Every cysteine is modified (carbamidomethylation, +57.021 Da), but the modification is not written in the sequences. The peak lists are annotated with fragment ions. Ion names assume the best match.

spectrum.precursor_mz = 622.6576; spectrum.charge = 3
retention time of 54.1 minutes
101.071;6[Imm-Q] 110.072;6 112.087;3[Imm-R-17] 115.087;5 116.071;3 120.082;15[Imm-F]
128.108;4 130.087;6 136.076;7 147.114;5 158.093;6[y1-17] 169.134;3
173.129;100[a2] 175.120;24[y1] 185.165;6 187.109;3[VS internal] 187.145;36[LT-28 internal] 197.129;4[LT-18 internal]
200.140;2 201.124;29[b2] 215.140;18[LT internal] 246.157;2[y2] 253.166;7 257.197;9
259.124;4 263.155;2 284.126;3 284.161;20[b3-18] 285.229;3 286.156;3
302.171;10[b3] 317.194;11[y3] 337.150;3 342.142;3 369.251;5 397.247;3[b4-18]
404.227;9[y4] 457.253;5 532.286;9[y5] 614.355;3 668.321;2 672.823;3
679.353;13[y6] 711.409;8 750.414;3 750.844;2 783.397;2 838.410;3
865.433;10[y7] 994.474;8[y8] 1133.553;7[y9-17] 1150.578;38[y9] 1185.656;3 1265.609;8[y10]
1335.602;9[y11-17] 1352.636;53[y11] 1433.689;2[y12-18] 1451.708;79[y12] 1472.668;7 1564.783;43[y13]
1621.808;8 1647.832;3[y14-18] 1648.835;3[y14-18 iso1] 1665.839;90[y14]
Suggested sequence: SLTLVSDREWFQSAAR
Reliability: 0.99
PTMs: none | Mass error: +4.2 ppm | Bonds covered: 14 of 15 | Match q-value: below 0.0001 | Source protein: Methyl-accepting chemotaxis protein (HMPREF9195_00325, A0AA87NN47) | Residues: 156-171 | Precursor neutral mass: 1864.951 Da

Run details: The digest was prepared with trypsin. Source instrument: Q Exactive.